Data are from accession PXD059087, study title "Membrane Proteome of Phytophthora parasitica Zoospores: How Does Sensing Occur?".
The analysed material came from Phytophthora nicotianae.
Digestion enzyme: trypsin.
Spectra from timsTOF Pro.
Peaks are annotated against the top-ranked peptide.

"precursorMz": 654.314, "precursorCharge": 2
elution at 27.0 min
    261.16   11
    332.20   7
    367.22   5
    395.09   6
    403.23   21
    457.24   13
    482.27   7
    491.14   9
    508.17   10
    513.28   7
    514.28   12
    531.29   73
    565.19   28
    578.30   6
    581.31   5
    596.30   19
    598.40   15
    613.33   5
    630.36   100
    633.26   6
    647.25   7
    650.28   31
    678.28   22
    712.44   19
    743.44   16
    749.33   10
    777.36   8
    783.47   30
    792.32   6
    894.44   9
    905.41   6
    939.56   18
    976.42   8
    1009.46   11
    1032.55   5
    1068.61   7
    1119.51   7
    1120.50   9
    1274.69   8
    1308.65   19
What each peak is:
261.16	y2+ +NK
403.23	y4+ +AA
531.29	y5+ +Q
630.36	y6+ +V
743.44	y7+ +I
894.44	y8+ +C(triox)
1009.46	y9+ +D
565.19	b5+
678.28	b6+ +I
777.36	b7+ +V
905.41	b8+ +Q
613.33	y6-NH3+
1119.51	y10-H2O+
1120.50	y10-NH3+
650.28	a6+
395.09	int. QDC(triox)
508.17	int. LQDC(triox)
Potential peptides:
- GLQDC(triox)IVQAANK (90%)
Matched intensity: 60%
Bonds covered: 7 of 11
Observed mass: 1306.613 Da